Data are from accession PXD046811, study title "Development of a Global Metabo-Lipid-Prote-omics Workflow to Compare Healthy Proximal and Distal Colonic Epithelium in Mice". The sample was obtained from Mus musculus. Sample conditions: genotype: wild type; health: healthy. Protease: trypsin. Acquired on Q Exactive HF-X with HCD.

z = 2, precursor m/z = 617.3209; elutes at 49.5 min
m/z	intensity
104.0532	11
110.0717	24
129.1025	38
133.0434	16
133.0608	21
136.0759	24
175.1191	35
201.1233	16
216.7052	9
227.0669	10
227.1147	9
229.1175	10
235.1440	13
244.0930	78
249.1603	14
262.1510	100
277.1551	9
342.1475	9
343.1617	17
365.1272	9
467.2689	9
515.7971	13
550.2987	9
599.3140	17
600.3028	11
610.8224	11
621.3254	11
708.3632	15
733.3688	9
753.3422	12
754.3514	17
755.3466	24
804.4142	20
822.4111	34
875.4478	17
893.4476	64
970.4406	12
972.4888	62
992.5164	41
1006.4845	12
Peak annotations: 175.1191 y1+ +R, 262.1510 y2+ +S, 972.4888 b9+, 227.1147 b2-NH3+
Candidate peptides: {"SRVVGNPFDSR": "60%"}
Observed mass: 1232.627 Da
Likely co-fragmented peptide: DQVANSAFVER [z=2] - 244.0930 b2+, 343.1617 b3+, 550.2987 y4+, 708.3632 y6+, 822.4111 y7+, 893.4476 y8+, 992.5164 y9+